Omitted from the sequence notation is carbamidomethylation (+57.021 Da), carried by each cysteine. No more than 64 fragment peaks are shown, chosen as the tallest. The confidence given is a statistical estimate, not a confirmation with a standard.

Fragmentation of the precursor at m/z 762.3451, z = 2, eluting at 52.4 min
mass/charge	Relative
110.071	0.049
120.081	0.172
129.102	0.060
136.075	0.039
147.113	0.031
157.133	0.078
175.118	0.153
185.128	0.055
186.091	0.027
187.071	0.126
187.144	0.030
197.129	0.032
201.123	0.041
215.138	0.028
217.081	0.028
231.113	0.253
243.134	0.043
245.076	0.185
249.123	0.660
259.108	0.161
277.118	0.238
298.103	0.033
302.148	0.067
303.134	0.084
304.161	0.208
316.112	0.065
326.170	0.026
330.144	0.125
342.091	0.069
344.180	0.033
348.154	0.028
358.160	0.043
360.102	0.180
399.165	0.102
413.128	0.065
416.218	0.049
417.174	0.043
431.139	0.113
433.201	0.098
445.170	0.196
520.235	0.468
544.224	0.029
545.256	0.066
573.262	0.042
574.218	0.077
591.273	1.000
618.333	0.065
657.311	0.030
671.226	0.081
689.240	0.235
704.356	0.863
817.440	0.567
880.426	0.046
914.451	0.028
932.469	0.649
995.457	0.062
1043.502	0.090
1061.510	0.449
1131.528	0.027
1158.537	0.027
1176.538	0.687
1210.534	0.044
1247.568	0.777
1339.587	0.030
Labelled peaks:
y1 +R: 175.118
y2 +E: 304.161
y3 +E: 433.201
y4 +S: 520.235
y5 +A: 591.273
y6 +L: 704.356
y7 +L: 817.440
y8 +D: 932.469
y9 +E: 1061.510
y10 +D: 1176.538
y11 +A: 1247.568
b2 +EF: 277.118
b3 +A: 348.154
y5-18: 573.262
y8-18: 914.451
y9-18: 1043.502
b2-18: 259.108
b3-18: 330.144
b4-18: 445.170
b5-18: 574.218
b6-18: 689.240
a2: 249.123
LA-28 internal: 157.133
LA internal: 185.128
AD internal: 187.071
SE internal: 217.081
DE internal: 245.076
ADE-18 internal: 298.103
ADE internal: 316.112
DED-18 internal: 342.091
EDL internal: 358.160
DED internal: 360.102
ADED internal: 431.139
Imm-F: 120.081
Shortlist:
1. EFADEDLLASEER [almost certain, 99%]
Formula: C64H98N16O27 | Calculated mass: 1522.6787 Da | Share of listed intensity explained: 85% | Bonds covered: 11 of 12 | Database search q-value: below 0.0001 | Protein match: Ubiquitin carboxyl-terminal hydrolase (SMACR_02561, A0A8S8ZF61) | Position in protein: 252-264 | Measured neutral mass: 1522.676 Da

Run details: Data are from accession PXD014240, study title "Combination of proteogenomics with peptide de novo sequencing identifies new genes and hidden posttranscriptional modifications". Sample source (organism): Sordaria macrospora. Sample conditions: strain: R19027 (wild type); genotype: wild type; genome: PRJNA391581; material: mycelium; time: 7 days; medium: BMM liquid medium; method: trypsin digestion, pH 8. Proteins were digested with trypsin.